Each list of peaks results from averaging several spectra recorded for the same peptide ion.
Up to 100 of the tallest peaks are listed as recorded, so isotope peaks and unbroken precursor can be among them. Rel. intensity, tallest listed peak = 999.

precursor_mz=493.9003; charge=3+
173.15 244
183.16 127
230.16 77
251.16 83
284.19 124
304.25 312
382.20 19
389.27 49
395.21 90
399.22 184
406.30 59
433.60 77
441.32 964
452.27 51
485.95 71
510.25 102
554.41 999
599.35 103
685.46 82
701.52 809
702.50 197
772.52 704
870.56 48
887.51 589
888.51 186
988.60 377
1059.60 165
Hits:
- YQEATDAFLHER, 99%
Mods: none; Chemical formula: C65H94N18O22; Monoisotopic mass: 1478.6790 Da; Backbone bonds with an ion: 8 of 11
Peak labels:
- 304.25: y2
- 441.32: y3
- 554.41: y4
- 701.52: y5
- 772.52: y6
- 887.51: y7
- 988.60: y8
- 1059.60: y9
- 870.56: y7-NH3
- 485.95: y8-H2O 2+
- 702.50: y5 13C
- 888.51: y7 13C

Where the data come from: Taxonomy: Zea mays. Spectra were acquired by HCD fragmentation. MS2 resolution: low (0.5 m/z tolerance).